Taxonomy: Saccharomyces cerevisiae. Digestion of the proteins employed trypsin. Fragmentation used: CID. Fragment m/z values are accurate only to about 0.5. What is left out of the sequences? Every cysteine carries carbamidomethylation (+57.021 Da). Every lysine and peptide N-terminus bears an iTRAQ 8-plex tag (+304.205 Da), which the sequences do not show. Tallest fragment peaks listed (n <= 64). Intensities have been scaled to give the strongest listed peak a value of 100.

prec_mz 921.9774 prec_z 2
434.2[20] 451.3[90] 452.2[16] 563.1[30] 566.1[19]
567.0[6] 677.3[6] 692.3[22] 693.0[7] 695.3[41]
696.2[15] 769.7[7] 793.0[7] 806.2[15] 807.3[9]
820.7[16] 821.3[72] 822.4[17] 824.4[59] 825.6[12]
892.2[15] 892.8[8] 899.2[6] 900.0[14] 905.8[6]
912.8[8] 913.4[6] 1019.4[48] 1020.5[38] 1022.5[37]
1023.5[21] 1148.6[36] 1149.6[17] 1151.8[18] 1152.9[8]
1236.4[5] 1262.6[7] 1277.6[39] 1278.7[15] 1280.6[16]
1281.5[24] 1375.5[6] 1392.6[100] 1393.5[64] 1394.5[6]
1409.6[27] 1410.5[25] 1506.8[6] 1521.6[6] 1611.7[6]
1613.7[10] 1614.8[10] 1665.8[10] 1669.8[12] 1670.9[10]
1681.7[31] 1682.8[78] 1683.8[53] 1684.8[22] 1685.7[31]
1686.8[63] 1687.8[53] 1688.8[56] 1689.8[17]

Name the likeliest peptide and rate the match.
EEEEVVEEDK
Estimated probability: 99%
Other possibilities: none in contention

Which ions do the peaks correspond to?
451.3 y1 +K
695.3 y3 +ED
824.4 y4 +E
1022.5 y6 +VV
1151.8 y7 +E
1280.6 y8 +E
1409.6 y9 +E
434.2 b1 +E
563.1 b2 +E
692.3 b3 +E
821.3 b4 +E
1019.4 b6 +VV
1148.6 b7 +E
1277.6 b8 +E
1392.6 b9 +D
677.3 y3-H2O
1262.6 y8-H2O
1375.5 b9-NH3
452.2 y1 13C
696.2 y3 13C
822.4 b4 13C
825.6 y4 13C
1020.5 b6 13C
1023.5 y6 13C
1149.6 b7 13C
1152.9 y7 13C
1278.7 b8 13C
1393.5 b9 13C
1410.5 y9 13C

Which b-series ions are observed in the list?
b1, b2, b3, b4, b6, b7, b8 and b9.

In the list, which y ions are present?
y1, y3, y4, y6, y7, y8 and y9.

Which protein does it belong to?
25S rRNA (cytosine(2870)-C(5))-methyltransferase (NOP2, P40991), residues 62 to 71.

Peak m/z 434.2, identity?
The identity of the m/z 434.2 peak is b1: the first residue (E), charge 1+.